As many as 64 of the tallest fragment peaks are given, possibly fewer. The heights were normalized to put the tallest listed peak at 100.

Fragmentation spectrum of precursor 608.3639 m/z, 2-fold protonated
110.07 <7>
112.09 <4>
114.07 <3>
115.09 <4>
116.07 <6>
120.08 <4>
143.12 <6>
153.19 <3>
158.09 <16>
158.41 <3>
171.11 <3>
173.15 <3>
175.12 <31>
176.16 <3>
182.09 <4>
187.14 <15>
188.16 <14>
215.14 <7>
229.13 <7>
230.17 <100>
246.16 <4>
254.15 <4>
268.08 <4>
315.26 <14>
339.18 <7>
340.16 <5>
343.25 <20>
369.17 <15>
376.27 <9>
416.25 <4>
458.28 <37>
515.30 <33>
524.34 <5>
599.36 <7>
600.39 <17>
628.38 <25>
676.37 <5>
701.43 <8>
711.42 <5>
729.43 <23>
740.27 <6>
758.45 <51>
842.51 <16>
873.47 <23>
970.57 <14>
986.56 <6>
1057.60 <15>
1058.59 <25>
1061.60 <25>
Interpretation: (+229.16)-IDGITIQAR
Assignment confidence: secure, 99%
Next best: none close
Theoretical neutral mass: 1214.7186 Da; Matched intensity: 72%; Cleavages seen: 8 of 8
Peak identities:
y(1) +R 175.12
y(2) +A 246.16
y(6) 701.43
y(7) +G 758.45
y(8) +D 873.47
b(1) +(+229.16)-I 343.25
b(2) +D 458.28
b(3) +G 515.30
b(4) +I 628.38
b(5) +T 729.43
b(6) +I 842.51
b(7) +Q 970.57
y(1)-NH3 158.09
y(2)-NH3 229.13
b(5)-H2O 711.42
a(1) 315.26
a(4) 600.39
prec-H2O++ 599.36
internal-GI-CO 143.12
internal-GI 171.11
internal-IT-CO 187.14
internal-IT 215.14
imm. R-NH3 112.09
cleaved tag 230.17

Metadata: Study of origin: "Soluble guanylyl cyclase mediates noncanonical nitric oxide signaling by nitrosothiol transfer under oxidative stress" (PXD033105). Species listed for the study: Mus musculus and Rattus norvegicus. Proteolytic enzyme: trypsin. Source instrument: Q Exactive HF.